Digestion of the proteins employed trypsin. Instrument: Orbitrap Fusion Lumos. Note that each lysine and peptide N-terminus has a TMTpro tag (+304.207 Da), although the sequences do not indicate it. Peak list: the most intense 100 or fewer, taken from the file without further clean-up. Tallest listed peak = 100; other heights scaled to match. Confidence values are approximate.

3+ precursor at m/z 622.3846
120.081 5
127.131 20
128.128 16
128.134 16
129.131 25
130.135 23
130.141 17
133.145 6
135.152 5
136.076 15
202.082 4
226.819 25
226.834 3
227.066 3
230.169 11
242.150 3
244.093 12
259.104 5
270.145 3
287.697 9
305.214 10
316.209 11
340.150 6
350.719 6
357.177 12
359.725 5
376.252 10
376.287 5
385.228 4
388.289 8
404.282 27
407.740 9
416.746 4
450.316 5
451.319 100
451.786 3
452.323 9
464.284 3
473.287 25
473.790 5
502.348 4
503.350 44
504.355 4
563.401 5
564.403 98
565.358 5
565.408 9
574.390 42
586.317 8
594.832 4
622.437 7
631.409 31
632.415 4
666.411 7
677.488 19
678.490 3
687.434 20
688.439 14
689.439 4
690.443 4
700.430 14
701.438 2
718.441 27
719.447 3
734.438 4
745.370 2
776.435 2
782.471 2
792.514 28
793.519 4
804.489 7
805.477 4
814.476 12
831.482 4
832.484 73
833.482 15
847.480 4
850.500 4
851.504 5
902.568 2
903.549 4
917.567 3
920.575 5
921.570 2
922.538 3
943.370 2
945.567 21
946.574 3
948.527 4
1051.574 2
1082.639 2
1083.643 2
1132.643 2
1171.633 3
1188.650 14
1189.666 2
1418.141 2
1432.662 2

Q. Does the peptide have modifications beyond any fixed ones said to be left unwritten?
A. The answer is no.

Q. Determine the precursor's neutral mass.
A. 1864.132 Da = 3 × (m/z − 1.00728).

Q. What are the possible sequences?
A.
  VVAGSNLQDIIK [99%]

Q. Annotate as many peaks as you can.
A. 127.13 (tag reporter), 128.13 (tag reporter), 128.13 (tag reporter), 129.13 (tag reporter), 130.14 (tag reporter), 130.14 (tag reporter), 133.15 (tag reporter), 135.15 (tag reporter), 202.08 (SN internal), 242.15 (LQ internal), 244.09 (QD internal), 259.10 (GSN internal), 305.21 (tag ion), 357.18 (LQD internal), 376.29 (a1), 404.28 (b1), 451.32 (y1), 451.79 (y5-18^2), 452.32 (y1 M+1), 503.35 (b2), 504.36 (b2 M+1), 564.40 (y2), 565.41 (y2 M+1), 574.39 (b3), 631.41 (b4), 632.42 (b4 M+1), 677.49 (y3), 678.49 (y3 M+1), 690.44 (a5), 700.43 (b5-18), 701.44 (b5-18 M+1), 718.44 (b5), 719.45 (b5 M+1), 792.51 (y4), 793.52 (y4 M+1), 804.49 (a6), 814.48 (b6-18), 832.48 (b6), 833.48 (b6 M+1), 902.57 (y5-18), 903.55 (y5-17), 917.57 (a7), 920.58 (y5), 921.57 (y5 M+1), 945.57 (b7), 946.57 (b7 M+1), 1171.63 (b9-17), 1188.65 (b9)

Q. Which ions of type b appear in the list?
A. b1, b2, b3, b4, b5, b6, b7 and b9.

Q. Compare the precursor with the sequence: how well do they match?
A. Calculated m/z: 622.3832; error: +2.2 ppm.

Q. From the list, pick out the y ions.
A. y1, y2, y3, y4 and y5.

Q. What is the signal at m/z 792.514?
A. That's y4 at m/z 792.514, in other words the last 4 residues (DIIK), charge 1+.